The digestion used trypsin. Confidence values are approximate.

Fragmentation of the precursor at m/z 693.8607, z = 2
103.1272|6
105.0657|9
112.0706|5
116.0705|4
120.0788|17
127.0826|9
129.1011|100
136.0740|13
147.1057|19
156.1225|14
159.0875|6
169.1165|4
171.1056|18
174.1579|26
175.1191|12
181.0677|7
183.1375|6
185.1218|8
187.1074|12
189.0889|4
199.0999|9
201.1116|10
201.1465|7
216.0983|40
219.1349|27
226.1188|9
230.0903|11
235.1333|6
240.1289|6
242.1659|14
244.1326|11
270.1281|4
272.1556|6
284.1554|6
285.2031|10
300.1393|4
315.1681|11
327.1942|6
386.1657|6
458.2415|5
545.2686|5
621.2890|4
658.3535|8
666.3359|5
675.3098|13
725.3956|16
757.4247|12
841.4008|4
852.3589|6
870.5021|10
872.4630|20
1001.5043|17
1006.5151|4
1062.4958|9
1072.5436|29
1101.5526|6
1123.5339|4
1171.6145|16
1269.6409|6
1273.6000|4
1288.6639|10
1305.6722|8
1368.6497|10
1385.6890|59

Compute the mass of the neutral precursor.
Neutral mass: 1385.707 Da; formula: (m/z − 1.00728) × 2.

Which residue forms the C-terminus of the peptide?
K, that is, lysine.

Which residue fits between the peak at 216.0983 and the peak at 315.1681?
Spacing 99.0698 -> valine (V), residue mass 99.0684.

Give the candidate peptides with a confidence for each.
SQVAEFGPLSSHK (confidence 90%)

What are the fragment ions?
120.0788: imm(F), 129.1011: y1-H2O, 216.0983: b2, 315.1681: b3, 458.2415: y4, 725.3956: y7, 872.4630: y8, 1001.5043: y9, 1072.5436: y10, 1171.6145: y11

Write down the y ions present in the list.
y4, y7, y8, y9, y10 and y11.

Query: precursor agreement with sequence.
m/z (calc) = 693.8542; error = +9.3 ppm.